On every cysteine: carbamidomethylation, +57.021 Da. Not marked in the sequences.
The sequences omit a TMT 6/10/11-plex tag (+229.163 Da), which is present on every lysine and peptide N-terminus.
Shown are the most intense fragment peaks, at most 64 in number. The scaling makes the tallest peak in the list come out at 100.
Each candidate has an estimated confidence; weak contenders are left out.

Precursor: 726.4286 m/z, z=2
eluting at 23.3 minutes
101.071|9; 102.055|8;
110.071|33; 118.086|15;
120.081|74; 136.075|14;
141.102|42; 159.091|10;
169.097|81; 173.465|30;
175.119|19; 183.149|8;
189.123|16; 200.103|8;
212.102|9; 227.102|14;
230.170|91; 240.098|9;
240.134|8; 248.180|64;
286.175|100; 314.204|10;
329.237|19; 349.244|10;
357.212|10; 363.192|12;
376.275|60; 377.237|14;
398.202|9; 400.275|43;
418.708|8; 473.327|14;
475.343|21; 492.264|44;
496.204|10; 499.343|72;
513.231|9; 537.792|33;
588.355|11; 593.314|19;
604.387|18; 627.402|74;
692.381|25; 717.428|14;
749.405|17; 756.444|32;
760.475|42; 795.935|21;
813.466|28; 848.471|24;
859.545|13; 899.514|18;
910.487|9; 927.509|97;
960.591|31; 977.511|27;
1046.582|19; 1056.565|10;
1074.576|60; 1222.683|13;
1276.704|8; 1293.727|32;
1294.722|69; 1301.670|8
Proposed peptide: FN[+0.9840]TVGVEVK [very high, 99%]
Modified residues: deamidation on N2
Molecular formula: C61[13C]8H112N12[15N]2O19
Monoisotopic mass: 1450.8437 Da
Intensity explained: 31%
Cleavages seen: 8 of 8
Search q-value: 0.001
Protein: thioredoxin-disulfide reductase (NADPH) (CTHT_0059240, G0SD78)
Position in protein: 570-578
Protein's organism: Chaetomium thermophilum
Observed mass: 1450.843 Da
Peaks accounted for:
imm(E)	102.055
imm(F)	120.081
intact tag	230.170
a1	349.244
int(TVGV)	357.212
y1	376.275
b1	377.237
y2	475.343
b2	492.264
b3	593.314
y3	604.387
b4	692.381
p-H2O++	717.428
b5	749.405
y5	760.475
b6	848.471
y6	859.545
y7	960.591
b7	977.511

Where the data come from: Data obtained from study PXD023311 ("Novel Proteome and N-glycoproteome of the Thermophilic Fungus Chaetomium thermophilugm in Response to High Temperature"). The biological material was derived from Thermochaetoides thermophila. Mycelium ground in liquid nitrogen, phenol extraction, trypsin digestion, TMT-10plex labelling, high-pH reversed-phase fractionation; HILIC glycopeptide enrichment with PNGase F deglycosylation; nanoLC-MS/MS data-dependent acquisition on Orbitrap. The sample: strain: CGMCC 3.17990; material: mycelium; medium: CCM medium; time: 3 days growth; temperature: 30, 50 and 55 °C mixed in one TMT set; fraction: 1. The digest was prepared with trypsin. The spectra come from Q Exactive Plus, and fragmentation was by HCD.